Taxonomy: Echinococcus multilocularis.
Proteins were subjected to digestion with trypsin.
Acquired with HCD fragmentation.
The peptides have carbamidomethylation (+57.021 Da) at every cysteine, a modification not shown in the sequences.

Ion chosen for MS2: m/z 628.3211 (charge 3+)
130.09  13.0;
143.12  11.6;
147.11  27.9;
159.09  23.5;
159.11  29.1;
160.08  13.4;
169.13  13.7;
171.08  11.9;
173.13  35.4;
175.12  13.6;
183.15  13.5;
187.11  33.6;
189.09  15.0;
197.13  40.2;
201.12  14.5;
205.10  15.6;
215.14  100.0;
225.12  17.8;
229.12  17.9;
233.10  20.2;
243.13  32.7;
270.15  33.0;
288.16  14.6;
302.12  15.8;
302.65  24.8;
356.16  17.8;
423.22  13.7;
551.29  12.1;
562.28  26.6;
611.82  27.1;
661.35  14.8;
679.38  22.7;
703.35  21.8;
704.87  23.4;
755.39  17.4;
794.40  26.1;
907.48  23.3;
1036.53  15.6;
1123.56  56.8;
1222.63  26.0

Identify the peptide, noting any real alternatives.
ELMTSVVSEIDKQFEK (0.99)

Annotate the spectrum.
y1	147.11
y3	423.22
y4	551.29
y5	679.38
y6	794.40
y7	907.48
y8	1036.53
y9	1123.56
y9(2+)	562.28
y10	1222.63
y10(2+)	611.82
y11(2+)	661.35
y12(2+)	704.87
y13(2+)	755.39
b2	243.13
y1-NH3	130.09
b2-H2O	225.12
b3-H2O	356.16
a2	215.14
SV-CO internal	159.11
TS-H2O internal	171.08
SV internal	187.11
TS internal	189.09
ID-CO internal	201.12
MT-CO internal	205.10
ID internal	229.12
MT internal	233.10
TSV-H2O internal	270.15
TSV internal	288.16

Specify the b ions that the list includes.
b2.

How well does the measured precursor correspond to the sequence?
Calculated m/z: 628.3204; error: +1.1 ppm.

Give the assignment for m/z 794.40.
Peak m/z 794.40 -> y6: the last 6 residues (DKQFEK), charge 1+.